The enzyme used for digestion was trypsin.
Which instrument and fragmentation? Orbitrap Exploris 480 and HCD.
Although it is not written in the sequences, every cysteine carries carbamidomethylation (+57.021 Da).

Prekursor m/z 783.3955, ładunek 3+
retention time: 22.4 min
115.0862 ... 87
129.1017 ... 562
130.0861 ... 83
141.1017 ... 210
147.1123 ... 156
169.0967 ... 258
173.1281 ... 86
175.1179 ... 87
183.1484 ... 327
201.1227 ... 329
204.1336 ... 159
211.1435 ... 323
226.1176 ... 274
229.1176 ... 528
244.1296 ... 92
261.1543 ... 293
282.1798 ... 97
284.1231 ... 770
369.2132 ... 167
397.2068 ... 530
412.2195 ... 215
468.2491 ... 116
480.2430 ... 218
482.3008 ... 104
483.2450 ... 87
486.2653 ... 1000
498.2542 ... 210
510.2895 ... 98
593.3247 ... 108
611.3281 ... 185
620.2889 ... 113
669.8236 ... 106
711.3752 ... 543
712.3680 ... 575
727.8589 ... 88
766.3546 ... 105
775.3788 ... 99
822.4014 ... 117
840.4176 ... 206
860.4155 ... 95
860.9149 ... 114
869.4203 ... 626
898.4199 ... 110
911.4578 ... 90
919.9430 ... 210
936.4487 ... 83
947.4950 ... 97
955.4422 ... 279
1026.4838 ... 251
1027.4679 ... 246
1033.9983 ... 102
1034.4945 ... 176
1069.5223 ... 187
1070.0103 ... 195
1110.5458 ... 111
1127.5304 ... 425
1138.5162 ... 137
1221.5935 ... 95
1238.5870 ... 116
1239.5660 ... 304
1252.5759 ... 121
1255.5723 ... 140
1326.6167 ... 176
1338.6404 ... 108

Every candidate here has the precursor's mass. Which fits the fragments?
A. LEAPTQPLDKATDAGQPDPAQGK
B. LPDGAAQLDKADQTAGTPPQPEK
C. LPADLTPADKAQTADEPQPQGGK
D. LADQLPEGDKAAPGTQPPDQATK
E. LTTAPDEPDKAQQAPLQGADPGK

Result: C, LPADLTPADKAQTADEPQPQGGK.

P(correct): 0.99
Explained peaks: 147.1123 [y1], 204.1336 [y2], 261.1543 [y3], 486.2653 [y5], 711.3752 [y7], 840.4176 [y8], 955.4422 [y9], 1026.4838 [y10], 1127.5304 [y11], 1326.6167 [y13], 727.8589 [y14(2+)], 869.4203 [y17(2+)], 919.9430 [y18(2+)], 1033.9983 [y20(2+)], 1069.5223 [y21(2+)], 211.1435 [b2], 282.1798 [b3], 397.2068 [b4], 510.2895 [b5], 129.1017 [y1-18], 130.0861 [y1-17], 244.1296 [y3-17], 822.4014 [y8-18], 860.4155 [y17-18(2+)], 860.9149 [y17-17(2+)], 593.3247 [b6-18], 183.1484 [a2], 369.2132 [a4], 141.1017 [internal-PA-28], 169.0967 [internal-PA], 201.1227 [internal-DL-28], 226.1176 [internal-PQ], 229.1176 [internal-DL], 284.1231 [internal-PAD], 412.2195 [internal-PADK], 498.2542 [internal-PADLT], 1034.4945 [y20(2+) iso1]